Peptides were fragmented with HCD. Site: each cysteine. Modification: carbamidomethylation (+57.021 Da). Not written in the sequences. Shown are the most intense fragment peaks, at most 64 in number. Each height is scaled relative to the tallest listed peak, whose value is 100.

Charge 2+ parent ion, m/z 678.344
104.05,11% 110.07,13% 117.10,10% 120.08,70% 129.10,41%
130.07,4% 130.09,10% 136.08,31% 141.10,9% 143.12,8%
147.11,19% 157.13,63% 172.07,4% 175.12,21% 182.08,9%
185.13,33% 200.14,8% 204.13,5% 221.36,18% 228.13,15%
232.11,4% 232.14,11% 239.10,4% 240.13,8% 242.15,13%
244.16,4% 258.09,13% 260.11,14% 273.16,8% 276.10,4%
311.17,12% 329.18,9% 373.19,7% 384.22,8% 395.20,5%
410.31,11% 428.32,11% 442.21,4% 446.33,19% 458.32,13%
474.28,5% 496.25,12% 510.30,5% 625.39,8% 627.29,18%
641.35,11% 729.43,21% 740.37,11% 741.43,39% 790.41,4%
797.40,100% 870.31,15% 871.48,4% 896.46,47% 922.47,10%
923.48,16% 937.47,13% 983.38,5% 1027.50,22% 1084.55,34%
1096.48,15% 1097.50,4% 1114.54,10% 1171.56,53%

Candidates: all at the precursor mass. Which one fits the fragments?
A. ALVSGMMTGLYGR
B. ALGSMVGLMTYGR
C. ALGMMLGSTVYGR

ALGSMVGLMTYGR, choice B.

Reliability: high
Interpreted peaks: y(1) at 175.12 | y(2) at 232.14 | y(3) at 395.20 | y(4) at 496.25 | y(5) at 627.29 | y(6) at 740.37 | y(7) at 797.40 | y(8) at 896.46 | y(9) at 1027.50 | y(10) at 1114.54 | y(11) at 1171.56 | b(2) at 185.13 | b(3) at 242.15 | b(4) at 329.18 | b(4)-H2O at 311.17 | b(5)-H2O at 442.21 | a(2) at 157.13 | int. GSM-H2O at 258.09 | int. GSM at 276.10 | immonium M at 104.05 | immonium Y at 136.08